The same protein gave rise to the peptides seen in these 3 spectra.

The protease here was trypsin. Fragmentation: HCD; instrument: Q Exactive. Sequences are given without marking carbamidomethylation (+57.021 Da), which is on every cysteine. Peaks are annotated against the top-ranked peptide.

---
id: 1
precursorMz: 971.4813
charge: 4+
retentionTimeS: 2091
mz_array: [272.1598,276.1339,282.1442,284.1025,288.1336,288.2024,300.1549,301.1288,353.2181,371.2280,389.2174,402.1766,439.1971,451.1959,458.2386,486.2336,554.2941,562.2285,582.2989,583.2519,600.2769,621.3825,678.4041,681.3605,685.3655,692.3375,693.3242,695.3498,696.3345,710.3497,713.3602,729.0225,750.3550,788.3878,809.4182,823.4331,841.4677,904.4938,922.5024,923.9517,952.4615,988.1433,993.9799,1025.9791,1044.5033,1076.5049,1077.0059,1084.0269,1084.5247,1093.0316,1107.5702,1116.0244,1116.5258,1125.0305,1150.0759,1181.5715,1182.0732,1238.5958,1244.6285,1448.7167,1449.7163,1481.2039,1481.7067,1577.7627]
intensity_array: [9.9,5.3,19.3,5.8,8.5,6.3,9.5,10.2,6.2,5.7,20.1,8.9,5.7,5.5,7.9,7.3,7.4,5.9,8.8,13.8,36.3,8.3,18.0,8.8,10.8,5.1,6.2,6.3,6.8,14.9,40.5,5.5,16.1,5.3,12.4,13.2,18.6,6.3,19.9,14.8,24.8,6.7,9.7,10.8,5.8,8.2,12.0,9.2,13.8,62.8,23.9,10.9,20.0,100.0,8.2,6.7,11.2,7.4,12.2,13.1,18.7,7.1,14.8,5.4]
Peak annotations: 288.20 (y2 +IR) | 621.38 (y5 +PHV) | 678.40 (y6 +G) | 841.47 (y7 +Y) | 1107.57 (y9 +HE) | 1244.63 (y10 +H) | 1448.72 (y12 +GF) | 1577.76 (y13 +E) | 923.95 (y16++ +PAT) | 952.46 (y17++ +G) | 1025.98 (y18++ +M(ox)) | 1076.50 (y19++ +T) | 1125.03 (y20++ +P) | 750.36 (y20+++) | 1181.57 (y21++ +I) | 1238.60 (y22++ +N) | 1481.20 (y26++) | 389.22 (b3 +IQF) | 710.35 (b6 +YSA) | 823.43 (b7 +L) | 922.50 (b8 +V) | 993.98 (y18-CH4SO++) | 1044.50 (y19-CH4SO++) | 1093.03 (y20-CH4SO++) | 1116.02 (y20-H2O++) | 1116.53 (y20-NH3++) | 692.34 (b6-H2O) | 693.32 (b6-NH3) | 904.49 (b8-H2O) | 272.16 (int SAL) | 276.13 (int QF) | 282.14 (int PTT-H2O) | 288.13 (int TW) | 300.15 (int PTT) | 301.13 (int WN) | 371.23 (int SALV) | 402.18 (int TWN) | 439.20 (int QFY) | 486.23 (int PTTW) | 600.28 (int PTTWN) | 713.36 (int PTTWNI) | 1077.01 (y19++ iso1) | 1182.07 (y21++ iso1) | 1449.72 (y12 iso1) | 1481.71 (y26++ iso1)
Possible sequences:
1. IQFYSALVPTTWNIPTM(ox)GPATEGFHHEYGPHVIR 0.99

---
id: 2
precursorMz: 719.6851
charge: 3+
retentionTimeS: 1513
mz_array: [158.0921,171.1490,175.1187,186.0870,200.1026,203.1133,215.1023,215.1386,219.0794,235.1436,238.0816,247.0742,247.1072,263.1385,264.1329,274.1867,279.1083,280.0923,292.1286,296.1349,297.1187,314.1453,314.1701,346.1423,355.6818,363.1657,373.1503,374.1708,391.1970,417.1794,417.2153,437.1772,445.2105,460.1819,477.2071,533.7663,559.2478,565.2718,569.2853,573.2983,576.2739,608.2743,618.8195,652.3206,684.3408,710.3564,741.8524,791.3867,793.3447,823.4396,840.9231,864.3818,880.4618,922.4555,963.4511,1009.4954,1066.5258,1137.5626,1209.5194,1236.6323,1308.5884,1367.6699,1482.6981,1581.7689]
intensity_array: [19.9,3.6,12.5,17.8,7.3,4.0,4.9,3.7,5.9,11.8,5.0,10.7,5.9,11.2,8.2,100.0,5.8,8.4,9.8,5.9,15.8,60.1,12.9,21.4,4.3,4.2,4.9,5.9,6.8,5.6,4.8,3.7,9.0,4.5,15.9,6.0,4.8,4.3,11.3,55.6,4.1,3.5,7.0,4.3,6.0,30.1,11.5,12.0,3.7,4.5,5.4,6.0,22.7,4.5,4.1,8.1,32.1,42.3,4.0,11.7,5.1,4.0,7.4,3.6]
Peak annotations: 175.12 (y1 +R) | 274.19 (y2 +V) | 573.30 (y5 +PSD) | 710.36 (y6 +H) | 355.68 (y6++) | 823.44 (y7 +I) | 880.46 (y8 +G) | 1009.50 (y9 +E) | 1066.53 (y10 +G) | 533.77 (y10++) | 1137.56 (y11 +A) | 569.29 (y11++) | 1236.63 (y12 +V) | 618.82 (y12++) | 1367.67 (y13 +M) | 684.34 (y13++) | 1482.70 (y14 +D) | 741.85 (y14++) | 1581.77 (y15 +V) | 791.39 (y15++) | 840.92 (y16++ +V) | 922.46 (y17++ +Y) | 186.09 (b2 +NA) | 314.15 (b3 +Q) | 477.21 (b4 +Y) | 576.27 (b5 +V) | 296.13 (b3-H2O) | 297.12 (b3-NH3) | 460.18 (b4-NH3) | 559.25 (b5-NH3) | 158.09 (a2) | 200.10 (int AQ) | 215.10 (int VD) | 219.08 (int DM-CO) | 235.14 (int YV-CO) | 247.07 (int DM) | 263.14 (int YV) | 264.13 (int QY-CO) | 292.13 (int QY) | 314.17 (int VVD) | 346.14 (int VDM) | 363.17 (int AQY) | 391.20 (int QYV) | 417.18 (int DMVA) | 437.18 (int HPSD) | 445.21 (int VVDM)
Possible sequences:
1. NAQYVVDMVAGEGIHPSDVR 0.99

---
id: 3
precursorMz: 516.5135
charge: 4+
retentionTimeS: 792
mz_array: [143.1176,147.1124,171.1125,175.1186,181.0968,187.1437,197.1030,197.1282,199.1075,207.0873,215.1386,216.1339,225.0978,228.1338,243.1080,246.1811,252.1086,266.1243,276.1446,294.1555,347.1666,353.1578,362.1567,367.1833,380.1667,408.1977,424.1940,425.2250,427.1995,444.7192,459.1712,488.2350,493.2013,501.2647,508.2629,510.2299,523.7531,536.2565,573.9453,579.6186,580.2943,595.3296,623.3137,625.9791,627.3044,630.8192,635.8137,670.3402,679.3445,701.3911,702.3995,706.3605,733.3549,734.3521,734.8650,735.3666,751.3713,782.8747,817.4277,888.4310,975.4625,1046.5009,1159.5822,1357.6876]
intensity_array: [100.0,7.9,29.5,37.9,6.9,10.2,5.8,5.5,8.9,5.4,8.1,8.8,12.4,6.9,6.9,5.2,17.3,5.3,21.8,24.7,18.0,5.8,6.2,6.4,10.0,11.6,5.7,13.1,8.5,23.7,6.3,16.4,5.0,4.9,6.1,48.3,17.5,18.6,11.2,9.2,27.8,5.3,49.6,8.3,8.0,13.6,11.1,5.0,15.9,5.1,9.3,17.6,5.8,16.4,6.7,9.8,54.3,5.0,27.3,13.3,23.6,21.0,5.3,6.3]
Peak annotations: 175.12 (y1 +R) | 347.17 (y3 +GD) | 510.23 (y4 +Y) | 623.31 (y5 +I) | 751.37 (y6 +Q) | 888.43 (y7 +H) | 444.72 (y7++) | 975.46 (y8 +S) | 488.24 (y8++) | 1046.50 (y9 +A) | 523.75 (y9++) | 1159.58 (y10 +L) | 580.29 (y10++) | 630.82 (y11++ +T) | 1357.69 (y12 +P) | 679.34 (y12++) | 579.62 (y15+++ +HNQ) | 171.11 (b2 +GL) | 228.13 (b3 +G) | 706.36 (b7) | 493.20 (y4-NH3) | 733.35 (y6-H2O) | 734.35 (y6-NH3) | 367.18 (y6-H2O++) | 670.34 (y12-H2O++) | 734.87 (y13-NH3++) | 143.12 (a2) | 181.10 (int PT-H2O) | 187.14 (int TL-CO) | 197.10 (int SH-CO) | 197.13 (int TL-H2O) | 199.11 (int PT) | 207.09 (int SH-H2O) | 215.14 (int TL) | 225.10 (int SH) | 243.11 (int NQ) | 252.11 (int HN) | 266.12 (int HQ) | 294.16 (int GVH) | 353.16 (int SHQ) | 380.17 (int HNQ) | 408.20 (int GVHN) | 424.19 (int ASHQ) | 735.37 (y13-NH3++ iso1)
Possible sequences:
1. GLGVHNQPTLASHQIYGDR 0.99

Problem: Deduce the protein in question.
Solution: Coenzyme F420 hydrogenase subunit alpha (frhA, P19496, Methanothermobacter thermautotrophicus).

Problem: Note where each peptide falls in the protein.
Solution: NAQYVVDMVAGEGIHPSDVR (136-155), GLGVHNQPTLASHQIYGDR (201-219), IQFYSALVPTTWNIPTMGPATEGFHHEYGPHVIR (342-375).

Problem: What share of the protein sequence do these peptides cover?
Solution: The peptides cover 73 of the 405 residues, i.e. 18%.